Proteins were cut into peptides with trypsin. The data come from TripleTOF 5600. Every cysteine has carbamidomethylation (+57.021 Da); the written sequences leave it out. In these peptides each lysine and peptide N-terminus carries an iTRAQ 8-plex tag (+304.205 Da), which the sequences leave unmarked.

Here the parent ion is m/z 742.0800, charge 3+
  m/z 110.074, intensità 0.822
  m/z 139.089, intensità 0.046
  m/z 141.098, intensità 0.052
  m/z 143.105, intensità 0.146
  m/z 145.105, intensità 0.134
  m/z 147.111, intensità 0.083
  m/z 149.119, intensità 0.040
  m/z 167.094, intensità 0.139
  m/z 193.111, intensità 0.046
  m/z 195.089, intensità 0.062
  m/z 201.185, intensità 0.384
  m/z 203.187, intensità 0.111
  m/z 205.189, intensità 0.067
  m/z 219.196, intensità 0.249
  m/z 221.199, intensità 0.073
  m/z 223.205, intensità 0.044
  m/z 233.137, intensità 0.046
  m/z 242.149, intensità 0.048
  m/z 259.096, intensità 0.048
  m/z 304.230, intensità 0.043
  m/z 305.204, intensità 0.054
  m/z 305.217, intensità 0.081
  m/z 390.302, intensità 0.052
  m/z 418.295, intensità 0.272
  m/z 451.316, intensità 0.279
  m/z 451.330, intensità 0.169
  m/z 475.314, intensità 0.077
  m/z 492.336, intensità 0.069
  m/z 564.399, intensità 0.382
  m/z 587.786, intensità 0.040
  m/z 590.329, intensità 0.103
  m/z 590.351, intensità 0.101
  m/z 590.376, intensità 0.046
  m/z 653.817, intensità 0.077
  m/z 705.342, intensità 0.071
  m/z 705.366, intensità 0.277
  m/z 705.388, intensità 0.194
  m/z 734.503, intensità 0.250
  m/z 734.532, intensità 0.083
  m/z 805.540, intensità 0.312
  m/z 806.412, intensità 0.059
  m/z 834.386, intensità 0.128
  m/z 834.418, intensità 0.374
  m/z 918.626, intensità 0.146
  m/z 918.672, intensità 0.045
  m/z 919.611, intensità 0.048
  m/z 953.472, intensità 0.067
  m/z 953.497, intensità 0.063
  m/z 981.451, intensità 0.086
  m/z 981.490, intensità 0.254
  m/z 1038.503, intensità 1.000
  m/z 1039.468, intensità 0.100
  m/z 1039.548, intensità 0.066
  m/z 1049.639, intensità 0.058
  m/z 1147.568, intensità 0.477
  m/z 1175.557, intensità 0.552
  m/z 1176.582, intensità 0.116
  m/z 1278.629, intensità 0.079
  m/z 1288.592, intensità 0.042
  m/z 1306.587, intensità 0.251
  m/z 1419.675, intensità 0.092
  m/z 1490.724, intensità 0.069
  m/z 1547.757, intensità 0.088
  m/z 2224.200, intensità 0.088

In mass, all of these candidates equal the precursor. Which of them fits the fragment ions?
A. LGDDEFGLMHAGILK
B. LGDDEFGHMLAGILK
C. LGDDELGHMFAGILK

Answer B: LGDDEFGHMLAGILK. For the b and y ions, the match counts are 14 for A, 18 for B and 12 for C.

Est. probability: 0.99
Ions assigned: 110.074 -> Imm-H | 195.089 -> GH internal | 242.149 -> LAG internal | 390.302 -> a1+ | 418.295 -> b1+ | 451.316 -> y1+ | 475.314 -> b2+ | 564.399 -> y2+ | 590.351 -> b3+ | 653.817 -> b9++ | 705.366 -> b4+ | 734.503 -> y4+ | 805.540 -> y5+ | 806.412 -> a5+ | 834.418 -> b5+ | 918.626 -> y6+ | 981.490 -> b6+ | 1038.503 -> b7+ | 1147.568 -> a8+ | 1175.557 -> b8+ | 1288.592 -> b9-H2O+ | 1306.587 -> b9+ | 1419.675 -> b10+ | 1490.724 -> b11+ | 1547.757 -> b12+